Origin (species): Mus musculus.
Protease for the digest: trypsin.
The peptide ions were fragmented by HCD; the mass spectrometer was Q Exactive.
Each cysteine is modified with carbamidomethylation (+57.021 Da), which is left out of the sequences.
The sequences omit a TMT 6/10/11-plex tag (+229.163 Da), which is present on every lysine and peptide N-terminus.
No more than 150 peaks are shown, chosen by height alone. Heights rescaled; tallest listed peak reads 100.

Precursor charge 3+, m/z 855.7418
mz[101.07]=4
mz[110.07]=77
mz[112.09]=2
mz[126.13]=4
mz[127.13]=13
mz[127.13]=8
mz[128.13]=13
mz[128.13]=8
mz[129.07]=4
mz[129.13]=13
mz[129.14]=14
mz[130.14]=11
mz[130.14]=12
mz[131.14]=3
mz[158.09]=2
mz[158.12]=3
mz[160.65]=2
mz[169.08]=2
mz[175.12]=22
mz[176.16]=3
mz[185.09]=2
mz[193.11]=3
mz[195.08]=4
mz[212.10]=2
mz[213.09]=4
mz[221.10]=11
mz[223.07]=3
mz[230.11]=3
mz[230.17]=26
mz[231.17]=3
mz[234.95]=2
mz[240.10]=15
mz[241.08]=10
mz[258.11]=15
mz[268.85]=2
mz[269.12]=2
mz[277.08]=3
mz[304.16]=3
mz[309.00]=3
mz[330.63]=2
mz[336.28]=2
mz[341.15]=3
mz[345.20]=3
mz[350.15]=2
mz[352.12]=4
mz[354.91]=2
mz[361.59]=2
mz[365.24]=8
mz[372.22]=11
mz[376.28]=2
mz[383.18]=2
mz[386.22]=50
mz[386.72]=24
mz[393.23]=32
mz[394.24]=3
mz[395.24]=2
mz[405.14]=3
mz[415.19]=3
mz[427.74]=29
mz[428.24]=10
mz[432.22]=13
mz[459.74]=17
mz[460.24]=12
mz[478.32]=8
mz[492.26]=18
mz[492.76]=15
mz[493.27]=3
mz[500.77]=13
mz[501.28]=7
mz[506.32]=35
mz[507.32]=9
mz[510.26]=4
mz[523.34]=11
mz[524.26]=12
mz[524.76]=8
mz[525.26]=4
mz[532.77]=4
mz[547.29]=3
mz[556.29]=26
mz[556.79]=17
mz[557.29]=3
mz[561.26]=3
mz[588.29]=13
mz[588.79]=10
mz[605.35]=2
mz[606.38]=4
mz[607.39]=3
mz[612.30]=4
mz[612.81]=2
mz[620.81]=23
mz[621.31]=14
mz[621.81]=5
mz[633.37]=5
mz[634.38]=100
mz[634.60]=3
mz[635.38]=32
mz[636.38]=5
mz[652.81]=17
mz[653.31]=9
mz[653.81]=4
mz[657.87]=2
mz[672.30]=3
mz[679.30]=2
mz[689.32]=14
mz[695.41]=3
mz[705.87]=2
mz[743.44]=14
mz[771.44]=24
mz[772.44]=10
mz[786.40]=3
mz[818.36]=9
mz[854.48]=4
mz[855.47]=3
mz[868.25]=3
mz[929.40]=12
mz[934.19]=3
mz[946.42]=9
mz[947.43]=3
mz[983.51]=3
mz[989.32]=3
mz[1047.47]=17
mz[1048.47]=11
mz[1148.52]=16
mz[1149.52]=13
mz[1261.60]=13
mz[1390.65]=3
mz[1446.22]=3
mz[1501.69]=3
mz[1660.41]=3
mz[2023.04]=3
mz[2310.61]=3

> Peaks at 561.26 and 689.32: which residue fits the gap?
The gap equals 128.06 and corresponds to glutamine (Q), which has a residue mass of 128.06.

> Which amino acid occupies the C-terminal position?
R, arginine.

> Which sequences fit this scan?
YIQHM[+15.9949]EQELTTQEQEQER
Probability: 0.99

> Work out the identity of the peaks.
101.07 = immonium Q; 110.07 = immonium H; 112.09 = immonium R-NH3; 126.13 = reporter; 127.13 = reporter; 127.13 = reporter; 128.13 = reporter; 128.13 = reporter; 129.13 = reporter; 129.14 = reporter; 130.14 = reporter; 130.14 = reporter; 131.14 = reporter; 158.09 = y(1)-NH3; 175.12 = y(1); 212.10 = internal-TQ-H2O; 230.11 = internal-TQ; 230.17 = whole tag; 231.17 = whole tag isotope; 240.10 = internal-EQ-H2O; 258.11 = internal-EQ; 277.08 = internal-M[+15.9949]E; 304.16 = y(2); 365.24 = a(1); 386.22 = b(4)++; 386.72 = b(4)++ isotope; 393.23 = b(1); 394.24 = b(1) isotope; 405.14 = internal-M[+15.9949]EQ; 415.19 = y(3)-NH3; 432.22 = y(3); 459.74 = b(5)++; 460.24 = b(5)++ isotope; 478.32 = a(2); 506.32 = b(2); 507.32 = b(2) isotope; 524.26 = b(6)++; 524.76 = b(6)++ isotope; 525.26 = b(6)++ 2nd isotope; 561.26 = y(4); 588.29 = b(7)++; 588.79 = b(7)++ isotope; 606.38 = a(3); 634.38 = b(3); 635.38 = b(3) isotope; 636.38 = b(3) 2nd isotope; 652.81 = b(8)++; 653.31 = b(8)++ isotope; 653.81 = b(8)++ 2nd isotope; 672.30 = y(5)-NH3; 689.32 = y(5); 743.44 = a(4); 771.44 = b(4); 772.44 = b(4) isotope; 818.36 = y(6); 854.48 = b(5)-CH4SO; 929.40 = y(7)-NH3; 946.42 = y(7); 947.43 = y(7) isotope; 983.51 = b(6)-CH4SO; 1047.47 = y(8); 1048.47 = y(8) isotope; 1148.52 = y(9); 1149.52 = y(9) isotope; 1261.60 = y(10); 1390.65 = y(11)

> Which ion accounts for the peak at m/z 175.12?
That's y(1) at m/z 175.12, in other words the last residue (R), charge 1+.

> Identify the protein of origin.
E3 ubiquitin-protein ligase RNF25 (Rnf25, Q9QZR0), residues 164 to 181.

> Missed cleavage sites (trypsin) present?
None present.

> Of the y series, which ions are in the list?
y1, y2, y3, y4, y5, y6, y7, y8, y9, y10 and y11.